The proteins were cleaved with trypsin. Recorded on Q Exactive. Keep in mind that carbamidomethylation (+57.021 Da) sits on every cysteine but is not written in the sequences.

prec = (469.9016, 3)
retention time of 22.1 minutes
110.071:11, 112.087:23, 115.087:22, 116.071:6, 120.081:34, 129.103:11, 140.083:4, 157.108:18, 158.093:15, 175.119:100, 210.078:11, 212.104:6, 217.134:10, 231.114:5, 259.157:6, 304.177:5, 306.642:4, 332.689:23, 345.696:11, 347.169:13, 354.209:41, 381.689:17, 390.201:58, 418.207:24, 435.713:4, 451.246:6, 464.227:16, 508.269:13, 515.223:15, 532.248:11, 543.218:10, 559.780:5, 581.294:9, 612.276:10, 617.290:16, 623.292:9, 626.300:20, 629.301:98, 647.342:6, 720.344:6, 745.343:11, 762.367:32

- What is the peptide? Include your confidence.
    RFFGRDPNAGDR 0.99

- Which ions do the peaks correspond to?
  175.119 y1, 629.301 y6, 390.201 b6²⁺, 120.081 immonium F, 762.367 b6-NH3, 418.207 y4, 112.087 immonium R-NH3, 332.689 b5²⁺, 626.300 y11²⁺, 157.108 y1-H2O, 381.689 b6-NH3²⁺, 617.290 b11²⁺, 464.227 precursor-NH3³⁺, 515.223 y5-NH3, 158.093 y1-NH3, 508.269 b4, 347.169 y3, 532.248 y5, 612.276 y6-NH3, 212.104 internal-PN, 647.342 b5-NH3, 451.246 b3, 304.177 b2, 559.780 b10²⁺, 306.642 y6-NH3²⁺

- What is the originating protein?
  Acetyl-CoA carboxylase ACC1 (TGVEG_221320, B9QH60), residues 696 to 707; number of other genes with the same peptide: 1.

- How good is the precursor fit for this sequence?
  m/z calculated: 469.9007. Resulting error: +1.9 ppm.

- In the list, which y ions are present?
  y1, y3, y4, y5, y6 and y11.

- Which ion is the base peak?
  Ion: y1. m/z: 175.119. Corresponds to the last residue (R), charge 1+.